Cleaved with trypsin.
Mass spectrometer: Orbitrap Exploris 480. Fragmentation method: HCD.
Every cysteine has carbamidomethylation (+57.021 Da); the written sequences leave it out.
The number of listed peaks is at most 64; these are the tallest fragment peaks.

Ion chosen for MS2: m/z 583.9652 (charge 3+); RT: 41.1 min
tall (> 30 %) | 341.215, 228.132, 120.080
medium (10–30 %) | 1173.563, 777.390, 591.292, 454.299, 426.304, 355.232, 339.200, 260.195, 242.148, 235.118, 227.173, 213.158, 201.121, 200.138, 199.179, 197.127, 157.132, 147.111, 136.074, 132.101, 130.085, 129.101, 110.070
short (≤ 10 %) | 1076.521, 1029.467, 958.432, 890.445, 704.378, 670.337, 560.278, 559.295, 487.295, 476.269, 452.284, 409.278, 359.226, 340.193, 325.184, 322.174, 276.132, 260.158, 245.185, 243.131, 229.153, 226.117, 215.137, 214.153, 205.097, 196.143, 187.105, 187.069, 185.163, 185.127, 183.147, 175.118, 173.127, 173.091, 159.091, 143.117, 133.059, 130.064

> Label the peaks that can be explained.
147.111 is y(1), 260.195 is y(2), 476.269 is y(4), 591.292 is y(5), 704.378 is y(6), 890.445 is y(8), 1076.521 is y(9), 1173.563 is y(10), 242.148 is b(2), 129.101 is y(1)-H2O, 130.085 is y(1)-NH3, 325.184 is b(3)-H2O, 559.295 is b(5)-H2O, 560.278 is b(5)-NH3, 958.432 is b(8)-NH3, 1029.467 is b(9)-NH3, 214.153 is a(2), 110.070 is imm. H, 159.091 is imm. W

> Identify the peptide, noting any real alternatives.
QLTPHPWDALDTDLK
ID confidence: almost certain

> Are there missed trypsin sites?
No.

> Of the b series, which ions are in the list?
b2.

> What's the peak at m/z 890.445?
m/z 890.445 = y(8); the last 8 residues (DALDTDLK), charge 1+.